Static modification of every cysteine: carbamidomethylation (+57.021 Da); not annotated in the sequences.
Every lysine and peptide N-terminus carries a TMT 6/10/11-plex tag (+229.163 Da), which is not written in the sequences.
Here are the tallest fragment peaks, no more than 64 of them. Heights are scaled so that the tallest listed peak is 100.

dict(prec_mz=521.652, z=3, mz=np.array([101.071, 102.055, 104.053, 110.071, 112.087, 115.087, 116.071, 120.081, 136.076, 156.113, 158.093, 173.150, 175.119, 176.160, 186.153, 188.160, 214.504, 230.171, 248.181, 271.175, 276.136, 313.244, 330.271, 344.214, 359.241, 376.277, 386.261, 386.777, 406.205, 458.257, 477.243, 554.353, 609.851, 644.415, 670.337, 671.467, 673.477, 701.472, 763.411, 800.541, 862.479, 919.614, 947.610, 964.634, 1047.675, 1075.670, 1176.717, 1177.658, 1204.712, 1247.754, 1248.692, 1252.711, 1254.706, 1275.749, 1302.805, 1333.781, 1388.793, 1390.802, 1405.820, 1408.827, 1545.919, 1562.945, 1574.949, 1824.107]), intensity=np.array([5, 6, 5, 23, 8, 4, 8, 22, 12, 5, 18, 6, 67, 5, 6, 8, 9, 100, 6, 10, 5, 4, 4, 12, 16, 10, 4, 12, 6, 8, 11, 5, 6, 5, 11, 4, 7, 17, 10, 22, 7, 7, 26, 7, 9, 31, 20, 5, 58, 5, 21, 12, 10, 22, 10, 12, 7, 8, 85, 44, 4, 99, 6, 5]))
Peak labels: 175.12 -> y1, 359.24 -> y3, 763.41 -> y6, 862.48 -> y7, 344.21 -> b1, 701.47 -> b2, 800.54 -> b3, 947.61 -> b4, 1075.67 -> b5, 1204.71 -> b6, 1275.75 -> b7, 158.09 -> y1-NH3, 271.18 -> y2-NH3, 673.48 -> a2, 919.61 -> a4, 1047.68 -> a5, 1176.72 -> a6, 1247.75 -> a7, 1562.95 -> prec, 101.07 -> imm. Q, 102.06 -> imm. E, 112.09 -> imm. R-NH3, 120.08 -> imm. F, 230.17 -> tag ion
Best match: NKVFQEALR
Estimated confidence: confident, 99%
Modifications: only the fixed ones
Molecular formula: C65[13C]8H121N17[15N]2O18
Theoretical neutral mass: 1561.9346 Da
Share of listed intensity explained: 59%
Cleavages seen: 8 of 8
From protein: Protein unc-45 homolog A (UNC45A, Q9H3U1)
Protein's organism: Homo sapiens
Observed mass: 1561.934 Da

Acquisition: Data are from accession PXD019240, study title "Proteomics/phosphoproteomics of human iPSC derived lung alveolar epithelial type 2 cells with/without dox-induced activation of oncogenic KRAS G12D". The origin of the sample is Homo sapiens. enzyme=trypsin. Tandem mass spectra were obtained on Q Exactive HF-X. Fragment peaks have been charge-reduced to 1+ wherever their charge could be determined.